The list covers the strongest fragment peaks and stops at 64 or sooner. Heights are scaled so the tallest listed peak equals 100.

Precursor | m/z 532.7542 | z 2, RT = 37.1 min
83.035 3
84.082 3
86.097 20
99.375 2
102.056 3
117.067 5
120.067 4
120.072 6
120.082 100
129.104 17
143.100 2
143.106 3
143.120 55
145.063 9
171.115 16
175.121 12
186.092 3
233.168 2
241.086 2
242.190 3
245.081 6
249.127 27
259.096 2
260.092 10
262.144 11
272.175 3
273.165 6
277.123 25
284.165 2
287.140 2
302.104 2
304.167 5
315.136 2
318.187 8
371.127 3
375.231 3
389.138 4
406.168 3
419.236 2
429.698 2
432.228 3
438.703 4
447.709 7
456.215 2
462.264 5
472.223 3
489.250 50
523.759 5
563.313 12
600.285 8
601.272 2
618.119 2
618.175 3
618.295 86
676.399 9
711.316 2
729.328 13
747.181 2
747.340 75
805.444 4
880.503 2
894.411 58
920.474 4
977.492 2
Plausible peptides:
1. SGDELTSLKD - probable
Calculated monoisotopic mass: 1063.5033 Da; Mass error: -8.9 ppm; Measured neutral mass: 1063.494 Da; Cleavage: one end was not made by the enzyme
Assigned peaks:
imm(K-NH3): 84.082
imm(L/I): 86.097
imm(E): 102.056
a2+: 117.067
b2+: 145.063
b3+: 260.092
y2+: 262.144
int GDE: 302.104
b4-H2O+: 371.127
y3+: 375.231
b4+: 389.138
y4+: 462.264
y9++: 489.250
p-H2O++: 523.759
y5+: 563.313
y6+: 676.399
y7+: 805.444
y8+: 920.474
y9+: 977.492

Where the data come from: The analysed material came from Arabidopsis thaliana. The sample: genotype: DCS3 overexpression (HA tag); treatment: immunoprecipitation bait DCS3 (HA tag). The digestion used trypsin. Fragmentation: HCD; instrument: Orbitrap Fusion.